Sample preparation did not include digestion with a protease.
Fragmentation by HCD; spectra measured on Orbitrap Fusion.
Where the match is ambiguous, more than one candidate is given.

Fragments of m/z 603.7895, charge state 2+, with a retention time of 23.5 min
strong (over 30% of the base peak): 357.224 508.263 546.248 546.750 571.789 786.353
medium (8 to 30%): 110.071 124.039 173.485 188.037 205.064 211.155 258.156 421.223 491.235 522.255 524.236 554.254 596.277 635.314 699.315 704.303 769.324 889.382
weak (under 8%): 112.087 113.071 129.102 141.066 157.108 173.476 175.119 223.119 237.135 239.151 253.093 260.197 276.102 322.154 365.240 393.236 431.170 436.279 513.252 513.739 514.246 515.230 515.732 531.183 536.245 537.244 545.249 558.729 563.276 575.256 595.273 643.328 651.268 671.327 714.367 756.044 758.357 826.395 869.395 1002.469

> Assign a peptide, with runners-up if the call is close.
  RVHDYDM[Oxidation]RV, 99%

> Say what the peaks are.
571.789 [precursor-CH4SO^2+], 786.353 [b(6)], 357.224 [y(3)-CH4SO], 508.263 [b(4)], 421.223 [y(3)], 110.071 [immonium H], 769.324 [b(6)-NH3], 699.315 [y(5)], 491.235 [b(4)-NH3], 635.314 [y(5)-CH4SO], 595.273 [precursor-NH3^2+], 112.087 [immonium R-NH3], 531.183 [HDYD internal], 393.236 [b(3)], 671.327 [b(5)], 365.240 [a(3)], 758.357 [a(6)], 536.245 [y(4)], 545.249 [b(8)^2+], 869.395 [b(7)-CH4SO], 239.151 [b(2)-NH3], 643.328 [a(5)]

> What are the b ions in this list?
b3, b4, b5, b6 and b8.

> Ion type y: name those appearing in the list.
y3, y4 and y5.

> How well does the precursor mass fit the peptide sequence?
m/z calculated: 603.7878. Resulting error: +2.7 ppm.

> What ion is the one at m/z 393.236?
At m/z 393.236: b(3), corresponding to the first 3 residues (RVH), charge 1+.